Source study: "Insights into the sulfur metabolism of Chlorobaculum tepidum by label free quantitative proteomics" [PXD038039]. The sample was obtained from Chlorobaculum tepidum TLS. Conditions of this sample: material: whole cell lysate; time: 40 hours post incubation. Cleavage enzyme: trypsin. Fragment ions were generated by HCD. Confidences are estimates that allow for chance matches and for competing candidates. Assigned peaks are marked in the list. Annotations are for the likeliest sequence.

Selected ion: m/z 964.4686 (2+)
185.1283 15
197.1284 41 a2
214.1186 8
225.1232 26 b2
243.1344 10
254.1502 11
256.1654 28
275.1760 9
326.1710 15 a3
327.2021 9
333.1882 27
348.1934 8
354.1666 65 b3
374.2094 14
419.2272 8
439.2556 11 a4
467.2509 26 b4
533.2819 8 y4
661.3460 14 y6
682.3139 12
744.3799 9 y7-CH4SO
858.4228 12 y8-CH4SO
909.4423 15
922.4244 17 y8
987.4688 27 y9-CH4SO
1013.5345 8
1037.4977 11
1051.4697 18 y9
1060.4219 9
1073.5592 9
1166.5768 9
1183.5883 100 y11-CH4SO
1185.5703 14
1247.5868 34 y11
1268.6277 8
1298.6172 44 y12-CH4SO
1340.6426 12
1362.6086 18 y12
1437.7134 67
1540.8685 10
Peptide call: (-18.01)-EIELVDPVENM(+15.99)GAQMVR 75% / other 25%
Observed mass: 1926.923 Da